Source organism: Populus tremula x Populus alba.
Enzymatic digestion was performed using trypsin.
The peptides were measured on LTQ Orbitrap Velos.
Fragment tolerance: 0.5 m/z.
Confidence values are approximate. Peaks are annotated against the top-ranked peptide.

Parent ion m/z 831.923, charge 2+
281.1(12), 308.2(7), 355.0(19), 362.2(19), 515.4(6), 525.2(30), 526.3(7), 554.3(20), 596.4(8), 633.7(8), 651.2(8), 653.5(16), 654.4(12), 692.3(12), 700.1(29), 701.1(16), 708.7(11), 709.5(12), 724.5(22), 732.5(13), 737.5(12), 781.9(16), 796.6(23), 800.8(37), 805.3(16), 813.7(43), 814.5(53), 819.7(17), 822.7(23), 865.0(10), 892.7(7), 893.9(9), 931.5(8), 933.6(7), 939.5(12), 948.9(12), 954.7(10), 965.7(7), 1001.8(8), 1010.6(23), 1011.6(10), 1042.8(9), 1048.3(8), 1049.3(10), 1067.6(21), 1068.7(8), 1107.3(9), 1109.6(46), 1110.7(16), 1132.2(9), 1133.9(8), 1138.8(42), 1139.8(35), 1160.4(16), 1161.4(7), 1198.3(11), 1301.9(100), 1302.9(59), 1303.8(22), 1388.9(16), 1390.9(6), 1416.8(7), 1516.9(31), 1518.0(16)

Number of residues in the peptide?
15 amino acid residues.

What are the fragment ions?
y3 +SQQ at 362.2; y4 +Y at 525.2; y5 +A at 596.4; y6 +L at 709.5; y8 +DD at 939.5; y9 +A at 1010.6; y10 +V at 1109.6; y13 +PPI at 1416.8; b5 at 554.3; b6 +V at 653.5; b7 +A at 724.5; b9 +DD at 954.7; b10 +L at 1067.6; b11 +A at 1138.8; b12 +Y at 1301.9; b13 +S at 1388.9; b14 +Q at 1516.9; y4 iso1 at 526.3; y9 iso1 at 1011.6; b10 iso1 at 1068.7; y10 iso1 at 1110.7; b11 iso1 at 1139.8; b12 iso1 at 1302.9; b14 iso1 at 1518.0

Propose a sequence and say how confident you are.
FVPPIVADDLAYSQQ - 99%

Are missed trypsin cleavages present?
Zero.

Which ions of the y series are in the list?
y3, y4, y5, y6, y8, y9, y10 and y13.

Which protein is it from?
Glutamyl-tRNA(Gln) amidotransferase subunit A, chloroplastic/mitochondrial (GATA, A0A3N7G6Z3, Populus trichocarpa), residues 527 to 541 (not unique: other genes encoding it, 1).